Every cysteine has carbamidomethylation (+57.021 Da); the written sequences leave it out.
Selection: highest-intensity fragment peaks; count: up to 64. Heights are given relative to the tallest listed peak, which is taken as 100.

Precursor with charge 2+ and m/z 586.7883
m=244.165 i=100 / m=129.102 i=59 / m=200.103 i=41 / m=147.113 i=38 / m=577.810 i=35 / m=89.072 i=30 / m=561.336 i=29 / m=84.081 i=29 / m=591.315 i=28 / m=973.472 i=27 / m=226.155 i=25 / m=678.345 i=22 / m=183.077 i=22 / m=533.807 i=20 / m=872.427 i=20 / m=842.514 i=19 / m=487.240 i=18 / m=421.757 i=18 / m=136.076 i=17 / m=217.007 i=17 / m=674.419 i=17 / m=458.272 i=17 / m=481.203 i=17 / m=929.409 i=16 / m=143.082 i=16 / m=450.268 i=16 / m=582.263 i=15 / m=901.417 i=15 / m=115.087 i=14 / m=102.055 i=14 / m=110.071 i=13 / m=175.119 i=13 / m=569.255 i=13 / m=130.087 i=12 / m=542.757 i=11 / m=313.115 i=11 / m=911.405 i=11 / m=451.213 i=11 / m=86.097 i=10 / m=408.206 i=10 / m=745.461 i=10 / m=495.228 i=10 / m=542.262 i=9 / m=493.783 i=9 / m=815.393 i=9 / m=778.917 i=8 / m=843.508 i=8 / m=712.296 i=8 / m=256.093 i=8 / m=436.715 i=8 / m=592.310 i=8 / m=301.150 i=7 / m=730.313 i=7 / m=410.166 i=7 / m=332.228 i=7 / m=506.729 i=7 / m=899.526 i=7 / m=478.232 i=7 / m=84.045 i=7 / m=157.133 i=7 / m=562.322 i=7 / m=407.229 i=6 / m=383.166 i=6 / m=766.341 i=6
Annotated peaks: 84.045 = Imm-Q-17, 84.081 = Imm-K-17, 110.071 = Imm-H, 129.102 = y1-18, 130.087 = y1-17, 136.076 = Imm-Y, 147.113 = y1, 183.077 = b2-17, 200.103 = b2, 226.155 = y2-18, 244.165 = y2, 301.150 = b3, 383.166 = int. TGHS, 407.229 = y3, 408.206 = y7^2, 436.715 = y8^2, 478.232 = y9-18^2, 487.240 = y9^2, 495.228 = b5, 542.262 = y10-18^2, 542.757 = y10-17^2, 582.263 = b6, 591.315 = y5, 678.345 = y6, 766.341 = b8, 872.427 = y8, 901.417 = a9, 911.405 = b9-18, 929.409 = b9, 973.472 = y9
Putative IDs:
#1 AQTGHSPSYPK - high
Elemental formula: C51H77N15O17; Calculated monoisotopic mass: 1171.5622 Da; Precursor mass error: -0.1 ppm; Explained intensity: 58%; Precursor neutral mass: 1171.562 Da

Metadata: Taxon: Giardia duodenalis assemblage B. Sample conditions: strain: WBC6; material: trophozoites; genotype: wild type (untransfected); medium: modified TYI-S-33. Cleaved with trypsin. Precursors were fragmented using HCD; instrument: Q Exactive HF.